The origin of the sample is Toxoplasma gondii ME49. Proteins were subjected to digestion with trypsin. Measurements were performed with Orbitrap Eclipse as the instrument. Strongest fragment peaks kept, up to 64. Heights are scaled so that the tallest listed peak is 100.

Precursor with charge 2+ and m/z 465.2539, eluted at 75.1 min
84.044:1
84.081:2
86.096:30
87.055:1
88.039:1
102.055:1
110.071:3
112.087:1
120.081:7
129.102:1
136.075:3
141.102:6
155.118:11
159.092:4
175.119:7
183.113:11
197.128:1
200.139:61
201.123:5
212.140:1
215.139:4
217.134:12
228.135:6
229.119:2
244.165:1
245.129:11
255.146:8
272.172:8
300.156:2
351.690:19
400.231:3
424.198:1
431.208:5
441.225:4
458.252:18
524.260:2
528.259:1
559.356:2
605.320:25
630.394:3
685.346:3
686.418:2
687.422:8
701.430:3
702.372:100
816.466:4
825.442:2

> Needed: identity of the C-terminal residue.
Arginine, written R.

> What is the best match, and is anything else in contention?
NIPFWPR
Conf.: 99%

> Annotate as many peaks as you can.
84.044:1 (n/a)
84.081:2 (n/a)
86.096:30 (immonium L/I)
87.055:1 (a1)
88.039:1 (n/a)
102.055:1 (n/a)
110.071:3 (n/a)
112.087:1 (immonium R-NH3)
120.081:7 (immonium F)
129.102:1 (n/a)
136.075:3 (n/a)
141.102:6 (n/a)
155.118:11 (n/a)
159.092:4 (immonium W)
175.119:7 (y1)
183.113:11 (n/a)
197.128:1 (n/a)
200.139:61 (a2)
201.123:5 (n/a)
212.140:1 (n/a)
215.139:4 (n/a)
217.134:12 (int PF-CO)
228.135:6 (b2)
229.119:2 (n/a)
244.165:1 (n/a)
245.129:11 (int PF)
255.146:8 (y2-NH3)
272.172:8 (y2)
300.156:2 (n/a)
351.690:19 (y5(2+))
400.231:3 (n/a)
424.198:1 (n/a)
431.208:5 (int PFW)
441.225:4 (y3-NH3)
458.252:18 (y3)
524.260:2 (n/a)
528.259:1 (int PFWP)
559.356:2 (n/a)
605.320:25 (y4)
630.394:3 (n/a)
685.346:3 (y5-NH3)
686.418:2 (n/a)
687.422:8 (n/a)
701.430:3 (n/a)
702.372:100 (y5)
816.466:4 (n/a)
825.442:2 (n/a)

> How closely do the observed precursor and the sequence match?
The m/z calculates to 465.2532, so the error is +1.4 ppm.